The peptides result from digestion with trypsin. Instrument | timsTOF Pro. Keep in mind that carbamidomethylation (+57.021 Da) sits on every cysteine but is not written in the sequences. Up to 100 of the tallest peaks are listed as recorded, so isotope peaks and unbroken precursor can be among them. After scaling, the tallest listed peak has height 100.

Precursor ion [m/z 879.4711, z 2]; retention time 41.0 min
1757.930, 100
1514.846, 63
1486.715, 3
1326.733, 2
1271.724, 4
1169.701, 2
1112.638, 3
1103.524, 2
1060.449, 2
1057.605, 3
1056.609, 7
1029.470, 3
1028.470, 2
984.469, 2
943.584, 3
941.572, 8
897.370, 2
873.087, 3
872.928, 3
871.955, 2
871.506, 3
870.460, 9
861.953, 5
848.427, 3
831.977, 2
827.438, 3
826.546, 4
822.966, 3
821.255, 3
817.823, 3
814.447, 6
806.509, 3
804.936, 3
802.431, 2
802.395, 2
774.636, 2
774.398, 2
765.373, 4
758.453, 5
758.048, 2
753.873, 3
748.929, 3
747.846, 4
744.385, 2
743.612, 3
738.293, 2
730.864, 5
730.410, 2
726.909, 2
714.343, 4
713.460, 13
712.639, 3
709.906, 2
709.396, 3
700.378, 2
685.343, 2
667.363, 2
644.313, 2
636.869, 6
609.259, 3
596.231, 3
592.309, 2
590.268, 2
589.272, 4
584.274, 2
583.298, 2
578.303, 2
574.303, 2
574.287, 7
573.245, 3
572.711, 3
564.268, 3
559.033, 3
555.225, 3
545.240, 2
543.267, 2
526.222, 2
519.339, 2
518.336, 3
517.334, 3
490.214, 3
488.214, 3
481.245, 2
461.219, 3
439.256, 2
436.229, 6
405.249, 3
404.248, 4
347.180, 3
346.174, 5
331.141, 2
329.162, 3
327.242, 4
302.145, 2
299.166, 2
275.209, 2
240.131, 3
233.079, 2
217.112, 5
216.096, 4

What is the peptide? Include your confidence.
NEPFTLDDLPVIEKK (secure, 99%)

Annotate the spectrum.
y13	1514.846
y6	713.460
precursor-H2O(2+)	870.460
y8	941.572
y9	1056.609
internal PFTLD	574.287
y7	826.546
a2	216.096
y3	404.248
b5	589.272
y12(2+)	709.396
y13-H2O(2+)	748.929
b4	488.214
y4	517.334
b9-NH3 M+1	1029.470
y9 M+1	1057.605
y10	1169.701
y2	275.209
b9-NH3	1028.470
internal PVIE	439.256

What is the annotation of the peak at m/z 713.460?
m/z 713.460 is identified as y6, representing the last 6 residues (PVIEKK), charge 1+.

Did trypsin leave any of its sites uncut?
1 altogether: after K14.

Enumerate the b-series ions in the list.
b4 and b5.